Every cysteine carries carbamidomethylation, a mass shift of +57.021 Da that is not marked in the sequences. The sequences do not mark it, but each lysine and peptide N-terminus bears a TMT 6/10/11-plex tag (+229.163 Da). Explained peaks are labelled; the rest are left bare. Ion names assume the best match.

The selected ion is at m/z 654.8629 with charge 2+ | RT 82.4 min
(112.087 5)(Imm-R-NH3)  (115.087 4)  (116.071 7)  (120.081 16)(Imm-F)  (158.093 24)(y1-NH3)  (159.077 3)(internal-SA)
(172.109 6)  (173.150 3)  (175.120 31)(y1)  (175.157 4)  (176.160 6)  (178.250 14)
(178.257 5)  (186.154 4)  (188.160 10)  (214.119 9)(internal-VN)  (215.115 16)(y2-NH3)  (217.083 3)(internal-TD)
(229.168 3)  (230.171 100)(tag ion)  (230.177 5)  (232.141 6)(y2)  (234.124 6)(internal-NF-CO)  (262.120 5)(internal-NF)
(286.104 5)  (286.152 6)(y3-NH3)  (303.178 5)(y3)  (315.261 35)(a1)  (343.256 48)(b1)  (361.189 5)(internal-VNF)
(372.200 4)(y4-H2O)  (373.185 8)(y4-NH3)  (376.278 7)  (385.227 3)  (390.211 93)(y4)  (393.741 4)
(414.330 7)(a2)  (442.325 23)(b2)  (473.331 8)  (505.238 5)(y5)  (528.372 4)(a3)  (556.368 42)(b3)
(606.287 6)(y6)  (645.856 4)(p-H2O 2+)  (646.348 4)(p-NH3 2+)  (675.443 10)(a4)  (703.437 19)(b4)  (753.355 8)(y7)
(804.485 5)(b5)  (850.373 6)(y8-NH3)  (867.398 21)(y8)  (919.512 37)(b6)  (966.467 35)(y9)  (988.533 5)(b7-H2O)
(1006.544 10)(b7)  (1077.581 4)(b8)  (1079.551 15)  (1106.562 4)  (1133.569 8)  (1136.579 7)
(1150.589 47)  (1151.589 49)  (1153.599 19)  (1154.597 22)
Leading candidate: LVNFTDSAGR
P(correct): 0.99
Mods: only the fixed ones; Precursor mass error: +5.8 ppm; Matched intensity: 72%; Bonds covered: 9 of 9; Precursor neutral mass: 1307.711 Da

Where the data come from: The sample was obtained from Desulfitobacterium hafniense DCB-2. Recorded for this sample: strain: DCB-2; material: cells; extract: OFF-Gel peptide fraction; fraction: 06. Digestion enzyme: trypsin. Instrument and fragmentation method: Orbitrap Fusion Lumos, HCD.